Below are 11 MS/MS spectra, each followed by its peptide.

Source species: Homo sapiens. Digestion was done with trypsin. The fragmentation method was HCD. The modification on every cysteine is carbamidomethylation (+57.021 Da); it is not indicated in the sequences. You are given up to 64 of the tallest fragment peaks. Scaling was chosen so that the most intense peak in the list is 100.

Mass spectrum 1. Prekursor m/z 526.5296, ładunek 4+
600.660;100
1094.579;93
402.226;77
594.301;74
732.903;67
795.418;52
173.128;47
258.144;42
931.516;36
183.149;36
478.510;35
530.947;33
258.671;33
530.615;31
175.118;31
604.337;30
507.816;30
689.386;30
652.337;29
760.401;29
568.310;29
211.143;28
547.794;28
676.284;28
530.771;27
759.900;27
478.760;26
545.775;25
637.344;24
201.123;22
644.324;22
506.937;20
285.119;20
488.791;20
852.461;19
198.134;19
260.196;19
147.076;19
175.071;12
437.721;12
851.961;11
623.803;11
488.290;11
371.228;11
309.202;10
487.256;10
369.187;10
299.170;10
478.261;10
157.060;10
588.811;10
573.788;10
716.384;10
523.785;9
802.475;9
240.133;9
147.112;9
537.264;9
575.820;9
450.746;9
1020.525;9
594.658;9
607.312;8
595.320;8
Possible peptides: {"SSQPLASKQEKDGTEKRGR via the M+1 peak": "90%"}
Calculated mass: 2101.0876 Da; Matched intensity: 38%; Bonds covered: 11 of 18; Order not fixed by the main ion series: Q9-E10, K11-D12, G13-E15, K16-G18
Assigned peaks:
- 600.66: y16+++
- 402.23: y7++
- 795.42: y14++
- 530.95: y14+++ isotope
- 258.67: y4++
- 530.62: y14+++
- 175.12: y1+
- 652.34: y11++
- 760.40: y13++ isotope
- 568.31: y15+++
- 759.90: y13++
- 506.94: y13+++
- 285.12: b3-H2O+
- 852.46: y15++ isotope
- 147.08: a2+
- 175.07: b2+
- 851.96: y15++
- 157.06: b2-H2O+
- 716.38: y12++
- 523.79: y9++
- 450.75: y16++++

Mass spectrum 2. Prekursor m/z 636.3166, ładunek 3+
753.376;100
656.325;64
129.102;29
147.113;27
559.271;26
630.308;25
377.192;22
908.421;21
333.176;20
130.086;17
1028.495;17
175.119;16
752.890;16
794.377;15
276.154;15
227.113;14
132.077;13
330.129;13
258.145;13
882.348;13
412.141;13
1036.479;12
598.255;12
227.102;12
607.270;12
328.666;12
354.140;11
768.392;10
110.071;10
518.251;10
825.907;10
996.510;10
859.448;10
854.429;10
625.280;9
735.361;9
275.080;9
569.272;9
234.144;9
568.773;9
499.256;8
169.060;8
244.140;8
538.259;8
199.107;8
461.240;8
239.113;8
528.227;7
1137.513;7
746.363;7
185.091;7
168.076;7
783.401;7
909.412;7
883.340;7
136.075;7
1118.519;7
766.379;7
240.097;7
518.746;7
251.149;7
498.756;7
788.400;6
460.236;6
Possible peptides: {"QGAN(deam)SRPVNQTPPPEGEK": "90%"}
Calculated mass: 1905.9181 Da; Matched intensity: 67%; Bonds covered: 9 of 17; Order not fixed by the main ion series: Q1-A3, S5-Q10, P14-E15
Assigned peaks:
- 753.38: y7+
- 656.33: y6+
- 129.10: y1-H2O+
- 147.11: y1+
- 559.27: y5+
- 630.31: parent-H2O+++
- 377.19: y7++
- 908.42: b9-NH3+
- 333.18: y3+
- 130.09: y1-NH3+
- 794.38: b8-NH3+
- 276.15: y2+
- 258.15: y2-H2O+
- 1036.48: b10-NH3+
- 598.26: b6-NH3+
- 227.10: PE internal
- 607.27: PPPEGE internal
- 328.67: y6++
- 354.14: b4-H2O+
- 768.39: y14++
- 518.25: b10-H2O++
- 825.91: y15++
- 854.43: y8+
- 735.36: y7-H2O+
- 569.27: b11-NH3++
- 568.77: b11-H2O++
- 169.06: b2-NH3+
- 244.14: SR internal
- 199.11: TP internal
- 239.11: b3-H2O+
- 168.08: b2-H2O+
- 240.10: b3-NH3+
- 518.75: b10-NH3++

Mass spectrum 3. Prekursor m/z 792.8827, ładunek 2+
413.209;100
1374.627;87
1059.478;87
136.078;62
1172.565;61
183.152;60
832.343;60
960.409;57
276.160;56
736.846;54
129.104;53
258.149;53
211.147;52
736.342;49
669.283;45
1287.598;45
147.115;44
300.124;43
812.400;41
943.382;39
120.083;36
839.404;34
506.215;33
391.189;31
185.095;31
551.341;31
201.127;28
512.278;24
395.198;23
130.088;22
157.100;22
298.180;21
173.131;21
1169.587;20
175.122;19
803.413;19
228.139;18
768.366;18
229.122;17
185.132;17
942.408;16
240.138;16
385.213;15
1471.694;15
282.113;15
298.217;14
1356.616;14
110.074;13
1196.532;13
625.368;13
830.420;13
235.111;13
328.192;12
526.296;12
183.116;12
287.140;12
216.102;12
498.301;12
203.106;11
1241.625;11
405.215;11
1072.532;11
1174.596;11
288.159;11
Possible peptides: {"LPSN(deam)LVQYYDDEK": "99%"}
Calculated mass: 1583.7355 Da; Matched intensity: 77%; Bonds covered: 12 of 12; Order not fixed by the main ion series: none
Assigned peaks:
- 413.21: b4+
- 1374.63: y11+
- 1059.48: y8+
- 136.08: Imm-Y
- 1172.57: y9+
- 183.15: a2+
- 832.34: y6+
- 960.41: y7+
- 276.16: y2+
- 736.85: y12++ isotope
- 129.10: y1-H2O+
- 258.15: y2-H2O+
- 211.15: b2+
- 736.34: y12++
- 669.28: y5+
- 1287.60: y10+
- 147.12: y1+
- 300.12: PSN(deam) internal
- 943.38: y7-NH3+
- 506.22: y4+
- 391.19: y3+
- 185.10: PS internal
- 201.13: N(deam)L-CO internal
- 512.28: PSN(deam)LV internal
- 395.20: b4-H2O+
- 130.09: y1-NH3+
- 157.10: PS-CO internal
- 298.18: b3+
- 228.14: VQ internal
- 229.12: N(deam)L internal
- 942.41: y7-H2O+
- 385.21: a4+
- 1471.69: y12+
- 282.11: PSN(deam)-H2O internal
- 1356.62: y11-H2O+
- 625.37: b6+
- 328.19: N(deam)LV internal
- 526.30: b5+
- 498.30: a5+

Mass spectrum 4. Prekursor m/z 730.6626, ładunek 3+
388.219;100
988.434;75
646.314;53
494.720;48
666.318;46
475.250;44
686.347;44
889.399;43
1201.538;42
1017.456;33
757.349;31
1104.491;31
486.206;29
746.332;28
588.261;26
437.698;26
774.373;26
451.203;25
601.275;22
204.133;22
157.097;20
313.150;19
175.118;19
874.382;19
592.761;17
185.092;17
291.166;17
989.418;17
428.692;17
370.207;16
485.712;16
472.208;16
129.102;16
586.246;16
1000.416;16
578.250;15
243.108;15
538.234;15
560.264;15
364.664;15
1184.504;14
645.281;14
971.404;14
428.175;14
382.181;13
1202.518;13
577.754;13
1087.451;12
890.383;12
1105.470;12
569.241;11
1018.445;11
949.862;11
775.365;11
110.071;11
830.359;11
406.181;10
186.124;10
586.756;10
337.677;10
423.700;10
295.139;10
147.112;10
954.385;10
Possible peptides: {"GGQAHHGTQNPSQDQGNSPSGK via the M+1 peak": "90%"}
Calculated mass: 2187.9642 Da; Matched intensity: 75%; Bonds covered: 17 of 21; Order not fixed by the main ion series: G1-Q3, A4-H5, G16-N17
Assigned peaks:
- 388.22: y4+
- 988.43: b10+
- 646.31: y7+
- 494.72: b10++
- 475.25: y5+
- 889.40: y9+
- 1201.54: y12+
- 1017.46: y10+
- 757.35: y8-NH3+
- 1104.49: y11+
- 486.21: b10-NH3++
- 746.33: b8+
- 588.26: b6+
- 437.70: b9++
- 774.37: y8+
- 451.20: b5+
- 601.28: y12++
- 204.13: y2+
- 157.10: PS-CO internal
- 313.15: PSQ internal
- 874.38: b9+
- 592.76: y12-NH3++
- 185.09: PS internal
- 291.17: y3+
- 428.69: b9-H2O++
- 370.21: y4-H2O+
- 485.71: b10-H2O++
- 129.10: y1-H2O+
- 578.25: b12-NH3++
- 243.11: b3+
- 560.26: a6+
- 364.66: b8-H2O++
- 1184.50: y12-NH3+
- 645.28: b7+
- 971.40: b10-NH3+
- 428.18: PSQD internal
- 577.75: b12-H2O++
- 110.07: Imm-H
- 186.12: y2-H2O+
- 586.76: b12++
- 295.14: PSQ-H2O internal
- 147.11: y1+

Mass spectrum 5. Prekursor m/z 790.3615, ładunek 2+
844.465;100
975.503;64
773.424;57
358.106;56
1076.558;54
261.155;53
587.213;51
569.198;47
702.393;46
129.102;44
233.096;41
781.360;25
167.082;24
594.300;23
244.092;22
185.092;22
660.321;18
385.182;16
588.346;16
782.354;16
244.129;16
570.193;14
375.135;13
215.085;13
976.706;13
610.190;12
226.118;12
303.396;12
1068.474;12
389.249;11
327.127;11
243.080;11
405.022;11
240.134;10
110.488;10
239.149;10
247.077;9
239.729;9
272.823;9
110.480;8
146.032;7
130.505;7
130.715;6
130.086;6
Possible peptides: {"EMDQTMAANAQKNK": "99%"}
Calculated mass: 1578.7130 Da; Matched intensity: 71%; Bonds covered: 9 of 13; Order not fixed by the main ion series: E1-M2, D3-Q4, A10-Q11, N13-K14
Assigned peaks:
- 844.47: y8+
- 975.50: y9+
- 773.42: y7+
- 358.11: b3-H2O+
- 1076.56: y10+
- 261.16: y2+
- 587.21: b5-H2O+
- 702.39: y6+
- 129.10: y1-H2O+
- 233.10: a2+
- 781.36: parent-H2O++
- 594.30: y11-NH3++
- 244.09: DQ internal
- 660.32: y12++
- 385.18: ANAQ internal
- 588.35: y5+
- 244.13: y2-NH3+
- 375.14: MDQ internal
- 389.25: y3+
- 243.08: b2-H2O+
- 130.09: y1-NH3+

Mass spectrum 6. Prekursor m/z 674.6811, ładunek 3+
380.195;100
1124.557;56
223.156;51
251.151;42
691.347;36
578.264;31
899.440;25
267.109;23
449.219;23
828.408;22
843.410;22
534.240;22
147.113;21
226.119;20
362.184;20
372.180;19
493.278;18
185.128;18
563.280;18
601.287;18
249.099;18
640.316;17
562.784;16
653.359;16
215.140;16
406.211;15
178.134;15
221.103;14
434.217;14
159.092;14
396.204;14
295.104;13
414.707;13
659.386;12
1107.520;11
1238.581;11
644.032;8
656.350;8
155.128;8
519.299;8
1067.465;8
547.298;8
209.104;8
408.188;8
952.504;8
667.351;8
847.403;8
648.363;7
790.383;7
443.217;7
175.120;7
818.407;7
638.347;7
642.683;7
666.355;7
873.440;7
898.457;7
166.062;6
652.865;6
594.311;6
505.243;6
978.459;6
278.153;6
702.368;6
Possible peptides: {"IEHLYKNPQAHIEGNMK": "99%"}
Calculated mass: 2021.0153 Da; Matched intensity: 64%; Bonds covered: 11 of 16; Order not fixed by the main ion series: I1-H3, K6-N7, P8-Q9, G14-N15
Assigned peaks:
- 380.20: b3+
- 1124.56: y10+
- 223.16: HL-CO internal
- 251.15: HL internal
- 691.35: y6+
- 578.26: y5+
- 899.44: y8+
- 267.11: EH internal
- 449.22: y4+
- 828.41: y7+
- 147.11: y1+
- 226.12: PQ internal
- 362.18: b3-H2O+
- 493.28: b4+
- 563.28: y10++ isotope
- 249.10: EH-H2O internal
- 562.78: y10++
- 215.14: a2+
- 406.21: YKN internal
- 434.22: PQAH internal
- 414.71: y7++
- 1107.52: y10-NH3+
- 656.35: b5+
- 519.30: LYKN internal
- 547.30: PQAHI internal
- 209.10: AH internal
- 666.36: b11++
- 505.24: y9-H2O++
- 278.15: y2+

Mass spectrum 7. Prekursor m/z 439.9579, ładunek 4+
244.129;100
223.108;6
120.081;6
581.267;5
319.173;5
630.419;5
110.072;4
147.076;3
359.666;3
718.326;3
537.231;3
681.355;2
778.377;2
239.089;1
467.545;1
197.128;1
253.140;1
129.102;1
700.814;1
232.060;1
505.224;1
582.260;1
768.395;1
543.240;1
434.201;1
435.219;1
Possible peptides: {"LNQHNHFFHFDGSR via the M+1 peak": "90%"}
Calculated mass: 1754.8026 Da; Matched intensity: 18%; Bonds covered: 5 of 13; Order not fixed by the main ion series: L1-Q3, H4-F8, G12-R14
Assigned peaks:
- 120.08: Imm-F
- 581.27: y5+
- 319.17: y3+
- 110.07: Imm-H
- 359.67: y6++
- 718.33: y6+
- 467.55: y11+++
- 700.81: y11++
- 434.20: y4+

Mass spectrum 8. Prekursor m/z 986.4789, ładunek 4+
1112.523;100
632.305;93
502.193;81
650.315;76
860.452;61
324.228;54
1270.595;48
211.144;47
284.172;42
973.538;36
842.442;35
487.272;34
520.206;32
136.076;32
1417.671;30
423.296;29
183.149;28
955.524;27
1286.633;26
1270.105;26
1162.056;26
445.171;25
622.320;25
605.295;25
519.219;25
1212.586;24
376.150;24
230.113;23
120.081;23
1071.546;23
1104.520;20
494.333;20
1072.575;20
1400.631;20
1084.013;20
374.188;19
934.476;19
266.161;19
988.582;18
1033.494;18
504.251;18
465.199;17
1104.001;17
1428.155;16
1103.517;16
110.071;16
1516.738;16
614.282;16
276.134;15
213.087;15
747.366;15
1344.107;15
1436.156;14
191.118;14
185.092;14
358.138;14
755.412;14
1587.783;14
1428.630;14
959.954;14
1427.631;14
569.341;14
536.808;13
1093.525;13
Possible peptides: {"QTYSGIPIIVANM(ox)DTVGTFEMAAVMSQHSMFTAIHK": "99%"}
Calculated mass: 3941.8824 Da; Matched intensity: 72%; Bonds covered: 22 of 35; Order not fixed by the main ion series: Q1-T2, Y3-I6, N12-M13, E20-A22, S26-Q27, S29-F31, T32-I34, H35-K36
Assigned peaks:
- 1112.52: y20++
- 632.31: b6-H2O+
- 650.32: b6+
- 860.45: b8+
- 324.23: IPI internal
- 211.14: IP internal
- 284.17: y2+
- 973.54: b9+
- 842.44: b8-H2O+
- 520.21: b5-NH3+
- 136.08: Imm-Y
- 1417.67: y12+
- 423.30: PIIV internal
- 183.15: IP-CO internal
- 955.52: b9-H2O+
- 1286.63: y11+
- 1270.11: y23++
- 1162.06: y21++
- 622.32: a6+
- 519.22: b5-H2O+
- 1212.59: y22++
- 376.15: b3-NH3+
- 230.11: b2+
- 120.08: Imm-F
- 1071.55: y9+
- 494.33: PIIVA internal
- 1400.63: y25++
- 1084.01: y19++
- 934.48: y8+
- 266.16: y2-H2O+
- 1033.49: y18++
- 1104.00: y20-NH3++
- 1103.52: y20-H2O++
- 110.07: Imm-H
- 1516.74: y13+
- 213.09: b2-NH3+
- 747.37: b7+
- 1436.16: y26++
- 1587.78: y14+
- 959.95: y17++
- 1427.63: y26-NH3++
- 569.34: y5+

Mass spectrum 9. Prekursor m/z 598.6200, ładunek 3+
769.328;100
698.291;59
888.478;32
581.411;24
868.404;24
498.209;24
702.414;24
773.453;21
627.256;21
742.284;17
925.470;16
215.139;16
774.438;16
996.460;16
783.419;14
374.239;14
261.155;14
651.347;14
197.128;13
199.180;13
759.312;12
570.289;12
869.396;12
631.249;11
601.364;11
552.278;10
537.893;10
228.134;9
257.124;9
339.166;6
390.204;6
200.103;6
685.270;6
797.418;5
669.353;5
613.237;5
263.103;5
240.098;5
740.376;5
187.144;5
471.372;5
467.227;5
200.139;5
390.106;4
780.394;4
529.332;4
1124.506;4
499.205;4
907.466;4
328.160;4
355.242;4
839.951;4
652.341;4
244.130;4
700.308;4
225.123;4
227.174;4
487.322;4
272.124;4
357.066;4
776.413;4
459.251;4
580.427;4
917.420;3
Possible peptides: {"ELAQQVQQVAAEYCR via the M+1 peak": "90%"}
Calculated mass: 1791.8574 Da; Matched intensity: 51%; Bonds covered: 8 of 14; Order not fixed by the main ion series: E1-Q5, Y13-R15
Assigned peaks:
- 769.33: y6+
- 698.29: y5+
- 868.40: y7+
- 498.21: y3+
- 627.26: y4+
- 925.47: b8+
- 215.14: a2+
- 996.46: y8+
- 651.35: b6-H2O+
- 570.29: b5+
- 552.28: b5-H2O+
- 228.13: QV internal
- 257.12: QQ internal
- 200.10: AQ internal
- 797.42: b7+
- 669.35: b6+
- 200.14: QV-CO internal
- 780.39: b7-NH3+
- 1124.51: y9+
- 907.47: b8-H2O+
- 328.16: AQQ internal
- 652.34: b6-NH3+
- 225.12: b2-H2O+
- 272.12: AAE internal

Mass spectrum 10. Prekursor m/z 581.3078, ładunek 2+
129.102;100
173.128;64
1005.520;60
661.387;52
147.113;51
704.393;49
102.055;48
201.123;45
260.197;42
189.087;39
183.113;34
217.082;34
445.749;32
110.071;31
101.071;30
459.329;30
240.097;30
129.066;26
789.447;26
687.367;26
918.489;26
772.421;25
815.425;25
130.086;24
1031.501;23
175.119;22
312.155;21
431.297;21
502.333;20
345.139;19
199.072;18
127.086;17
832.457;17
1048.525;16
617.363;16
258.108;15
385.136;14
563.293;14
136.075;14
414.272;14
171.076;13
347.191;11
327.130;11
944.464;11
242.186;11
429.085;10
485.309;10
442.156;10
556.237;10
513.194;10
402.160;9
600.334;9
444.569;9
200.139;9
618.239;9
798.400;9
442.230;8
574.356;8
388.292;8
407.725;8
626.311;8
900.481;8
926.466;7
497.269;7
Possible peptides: {"(carb)-ISEQSDAKLK": "95%"}
Calculated mass: 1160.6037 Da; Matched intensity: 41%; Bonds covered: 9 of 9; Order not fixed by the main ion series: none
Assigned peaks:
- 129.10: a1+
- 1005.52: y9+
- 661.39: y6+
- 147.11: y1+
- 102.06: Imm-E
- 260.20: y2+
- 101.07: Imm-Q
- 459.33: y4+
- 789.45: y7+
- 918.49: y8+
- 772.42: y7-NH3+
- 130.09: y1-NH3+
- 345.14: SEQ internal
- 327.13: SEQ-H2O internal
- 242.19: y2-H2O+
- 402.16: QSDA internal
- 574.36: y5+
- 388.29: y3+
- 900.48: y8-H2O+

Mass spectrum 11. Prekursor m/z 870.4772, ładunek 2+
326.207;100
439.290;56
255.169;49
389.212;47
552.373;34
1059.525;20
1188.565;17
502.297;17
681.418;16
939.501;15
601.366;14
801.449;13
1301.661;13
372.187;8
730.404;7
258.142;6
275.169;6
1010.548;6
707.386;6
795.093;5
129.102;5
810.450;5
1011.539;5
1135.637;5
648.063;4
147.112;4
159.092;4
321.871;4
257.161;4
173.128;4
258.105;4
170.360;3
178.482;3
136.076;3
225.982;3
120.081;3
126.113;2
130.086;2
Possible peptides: {"(ac)-LVALLEEEAEVINQK": "99%"}
Calculated mass: 1738.9353 Da; Matched intensity: 89%; Bonds covered: 13 of 14; Order not fixed by the main ion series: L1-V2
Assigned peaks:
- 326.21: b3+
- 439.29: b4+
- 255.17: b2+
- 389.21: y3+
- 552.37: b5+
- 1059.53: y9+
- 1188.57: y10+
- 502.30: y4+
- 681.42: b6+
- 939.50: b8+
- 601.37: y5+
- 801.45: y7+
- 1301.66: y11+
- 372.19: y3-NH3+
- 730.40: y6+
- 258.14: y2-NH3+
- 275.17: y2+
- 1010.55: b9+
- 129.10: y1-H2O+
- 810.45: b7+
- 147.11: y1+
- 257.16: y2-H2O+
- 130.09: y1-NH3+